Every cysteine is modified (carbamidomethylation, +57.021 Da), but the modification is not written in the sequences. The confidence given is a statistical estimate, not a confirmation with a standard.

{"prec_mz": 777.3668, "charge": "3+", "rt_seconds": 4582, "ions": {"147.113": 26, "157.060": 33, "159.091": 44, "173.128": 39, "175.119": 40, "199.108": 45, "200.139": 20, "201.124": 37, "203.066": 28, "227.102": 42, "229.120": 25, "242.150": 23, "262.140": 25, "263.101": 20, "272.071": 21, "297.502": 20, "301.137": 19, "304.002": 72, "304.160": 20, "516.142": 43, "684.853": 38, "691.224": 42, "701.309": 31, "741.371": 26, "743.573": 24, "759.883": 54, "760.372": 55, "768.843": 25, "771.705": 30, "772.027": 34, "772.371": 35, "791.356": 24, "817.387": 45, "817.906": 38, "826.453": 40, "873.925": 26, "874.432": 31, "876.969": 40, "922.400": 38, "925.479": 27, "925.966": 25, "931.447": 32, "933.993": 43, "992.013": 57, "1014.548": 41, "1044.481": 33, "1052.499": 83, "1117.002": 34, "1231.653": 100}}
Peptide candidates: {"PENQDIDWTLLEGETREER": "good"}
Mods: none; Error: -1.6 ppm; Bonds covered: 8 of 18; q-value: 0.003; Precursor neutral mass: 2329.079 Da; Order taken from the database: N3-Q4, W8-E17
Assignments:
y(1): 175.119
y(2): 304.160
y(12) 2+: 759.883
y(13) 2+: 817.387
y(14) 2+: 873.925
y(15) 2+: 931.447
y(17) 2+: 1052.499
y(18) 2+: 1117.002
b(2): 227.102
a(2): 199.108
imm(W): 159.091
y(14) 2+ iso1: 874.432

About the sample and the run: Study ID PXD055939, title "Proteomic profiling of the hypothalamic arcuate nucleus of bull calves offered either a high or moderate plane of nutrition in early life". The sample comes from Bos taurus. The study asks how a high versus moderate plane of nutrition from 2 to 12 weeks of age affects the proteome of the hypothalamic arcuate nucleus in dairy bull calves, in the context of earlier reproductive development. Arcuate nucleus tissue was collected at 12 weeks of age from calves in both diet groups and analysed by label-free proteomics, alongside miRNA and mRNA sequencing. Sample conditions: material: hypothalamic arcuate nucleus. Digestion: trypsin. These are HCD spectra acquired on Q Exactive HF.